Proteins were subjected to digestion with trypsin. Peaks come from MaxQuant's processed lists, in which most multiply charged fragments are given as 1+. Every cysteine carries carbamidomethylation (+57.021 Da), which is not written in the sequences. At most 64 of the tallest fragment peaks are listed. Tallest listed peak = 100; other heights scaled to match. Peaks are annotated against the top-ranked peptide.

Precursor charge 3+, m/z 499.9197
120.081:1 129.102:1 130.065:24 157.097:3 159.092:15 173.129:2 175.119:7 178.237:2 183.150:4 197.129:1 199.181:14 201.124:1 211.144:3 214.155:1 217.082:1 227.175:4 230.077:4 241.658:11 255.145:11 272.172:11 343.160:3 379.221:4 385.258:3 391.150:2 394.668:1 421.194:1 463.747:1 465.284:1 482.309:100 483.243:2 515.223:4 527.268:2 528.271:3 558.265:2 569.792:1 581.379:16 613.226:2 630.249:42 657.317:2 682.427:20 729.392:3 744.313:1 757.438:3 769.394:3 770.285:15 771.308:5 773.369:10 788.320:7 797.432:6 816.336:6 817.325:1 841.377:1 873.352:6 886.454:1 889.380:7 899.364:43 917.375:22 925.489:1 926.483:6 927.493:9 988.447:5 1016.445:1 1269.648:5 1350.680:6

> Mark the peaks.
175.12 → y1
272.17 → y2
385.26 → y3
482.31 → y4
241.66 → y4²⁺
581.38 → y5
682.43 → y6
515.22 → b4
630.25 → b5
816.34 → b6
917.38 → b7
1016.45 → b8
255.15 → y2-NH3
465.28 → y4-NH3
613.23 → b5-NH3
899.36 → b7-H2O
889.38 → a7
988.45 → a8
173.13 → int TV-CO
183.15 → int PL-CO
197.13 → int VP
201.12 → int TV
211.14 → int PL
230.08 → int ND
159.09 → imm(W)

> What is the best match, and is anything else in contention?
RDENDWTVPLPR
Confidence in the match: 99%

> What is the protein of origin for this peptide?
RNA helicase (LOC113492699, A0A7E5VCU3, Trichoplusia ni), residues 203 to 214.

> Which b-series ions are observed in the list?
b4, b5, b6, b7 and b8.